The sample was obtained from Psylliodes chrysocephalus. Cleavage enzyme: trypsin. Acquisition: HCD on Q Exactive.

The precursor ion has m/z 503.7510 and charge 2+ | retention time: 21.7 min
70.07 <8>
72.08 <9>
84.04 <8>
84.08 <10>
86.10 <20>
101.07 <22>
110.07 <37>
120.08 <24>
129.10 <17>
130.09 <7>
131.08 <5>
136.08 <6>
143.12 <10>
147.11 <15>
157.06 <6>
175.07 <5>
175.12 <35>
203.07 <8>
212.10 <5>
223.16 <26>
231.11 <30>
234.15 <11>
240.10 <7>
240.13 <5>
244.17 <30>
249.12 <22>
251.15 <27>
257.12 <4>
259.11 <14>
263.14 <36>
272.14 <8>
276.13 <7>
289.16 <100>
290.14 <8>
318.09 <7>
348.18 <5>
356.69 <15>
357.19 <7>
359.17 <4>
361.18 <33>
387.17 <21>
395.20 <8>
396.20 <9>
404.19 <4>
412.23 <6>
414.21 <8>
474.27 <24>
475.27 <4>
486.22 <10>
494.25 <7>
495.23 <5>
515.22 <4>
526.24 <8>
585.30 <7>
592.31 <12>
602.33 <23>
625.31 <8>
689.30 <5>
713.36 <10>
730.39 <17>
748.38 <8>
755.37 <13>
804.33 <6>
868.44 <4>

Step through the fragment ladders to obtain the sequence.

The 2+ precursor ion, m/z 503.7510, has neutral mass 1005.487 Da.

Stepping through the y ions from the C-terminus, beginning from water plus a proton (19.018):
y1 175.12: +156.10 = R
y2 290.14: +115.02 = D
y3 361.18: +71.04 = A
y4 474.27: +113.09 = L/I
y5 602.33: +128.06 = Q
y6 730.39: +128.06 = Q
From the final y ion to the whole peptide (MH+): 276.10 = a gap (could be E + F, in either order)

Putting the steps together: <276.10>QQLADR. This is not a full sequence. Each L may be isoleucine.

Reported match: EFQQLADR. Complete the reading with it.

276.10 Da is EF, whose residues add up to 276.111.
Whole peptide: calculated 1005.488 Da, measured 1005.487.

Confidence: secure, 99%
Peak assignments: 175.12 [y1+]; 361.18 [y3+]; 120.08 [immonium F]; 474.27 [y4+]; 602.33 [y5+]; 249.12 [a2+]; 101.07 [immonium Q]; 387.17 [b3-H2O+]; 86.10 [immonium L/I]; 730.39 [y6+]; 356.69 [y6-H2O++]; 259.11 [b2-H2O+]; 713.36 [y6-NH3+]; 272.14 [y2-H2O+]; 290.14 [y2+]; 84.04 [immonium E-H2O]; 585.30 [y5-NH3+]; 515.22 [b4-H2O+]